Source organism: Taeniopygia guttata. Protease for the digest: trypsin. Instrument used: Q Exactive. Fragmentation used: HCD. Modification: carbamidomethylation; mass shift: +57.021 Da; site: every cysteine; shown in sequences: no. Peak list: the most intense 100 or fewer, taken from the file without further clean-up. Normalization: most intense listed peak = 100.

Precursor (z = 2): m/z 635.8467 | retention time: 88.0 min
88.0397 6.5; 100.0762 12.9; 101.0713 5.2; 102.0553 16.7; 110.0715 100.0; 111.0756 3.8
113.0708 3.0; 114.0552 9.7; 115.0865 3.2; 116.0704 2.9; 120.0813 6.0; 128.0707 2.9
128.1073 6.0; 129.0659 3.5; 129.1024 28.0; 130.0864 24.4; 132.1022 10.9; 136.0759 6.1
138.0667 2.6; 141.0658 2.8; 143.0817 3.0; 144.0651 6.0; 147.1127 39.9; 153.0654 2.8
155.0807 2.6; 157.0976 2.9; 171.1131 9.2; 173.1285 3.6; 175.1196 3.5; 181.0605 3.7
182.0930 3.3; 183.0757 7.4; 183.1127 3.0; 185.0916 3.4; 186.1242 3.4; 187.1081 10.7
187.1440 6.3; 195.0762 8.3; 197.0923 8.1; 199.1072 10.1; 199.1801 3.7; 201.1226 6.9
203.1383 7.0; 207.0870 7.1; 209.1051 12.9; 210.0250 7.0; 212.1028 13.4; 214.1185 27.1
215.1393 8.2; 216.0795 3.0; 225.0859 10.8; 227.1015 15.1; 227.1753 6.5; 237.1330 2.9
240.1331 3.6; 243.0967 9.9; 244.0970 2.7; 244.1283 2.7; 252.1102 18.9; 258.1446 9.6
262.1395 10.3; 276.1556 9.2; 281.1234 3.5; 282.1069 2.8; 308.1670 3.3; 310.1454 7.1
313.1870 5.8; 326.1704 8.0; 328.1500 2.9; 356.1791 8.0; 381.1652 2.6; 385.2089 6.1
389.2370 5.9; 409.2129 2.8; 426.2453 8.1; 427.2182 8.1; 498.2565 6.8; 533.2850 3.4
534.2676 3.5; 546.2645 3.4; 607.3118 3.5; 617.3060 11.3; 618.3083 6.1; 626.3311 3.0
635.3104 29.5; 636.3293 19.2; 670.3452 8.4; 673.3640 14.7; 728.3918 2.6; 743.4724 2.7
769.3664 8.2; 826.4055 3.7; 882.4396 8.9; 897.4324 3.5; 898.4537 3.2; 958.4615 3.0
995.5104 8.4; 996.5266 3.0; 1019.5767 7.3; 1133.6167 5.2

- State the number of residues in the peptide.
  It contains 11 residues.

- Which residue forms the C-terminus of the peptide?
  K = lysine.

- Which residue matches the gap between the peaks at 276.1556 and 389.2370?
  Gap 113.0814: leucine or isoleucine (L/I), residue mass 113.0841.

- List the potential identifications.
  HNFEGIALIEK, almost certain

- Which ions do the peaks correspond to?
  147.1127 (y1) | 276.1556 (y2) | 389.2370 (y3) | 743.4724 (y7) | 1019.5767 (y9) | 1133.6167 (y10) | 252.1102 (b2) | 769.3664 (b7) | 882.4396 (b8) | 129.1024 (y1-18) | 130.0864 (y1-17) | 258.1446 (y2-18) | 381.1652 (b3-18) | 102.0553 (E immonium) | 110.0715 (H immonium) | 120.0813 (F immonium) | 111.0756 (H immonium iso1)

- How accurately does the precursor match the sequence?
  Taking 635.8431 as the calculated m/z, the error equals +5.6 ppm.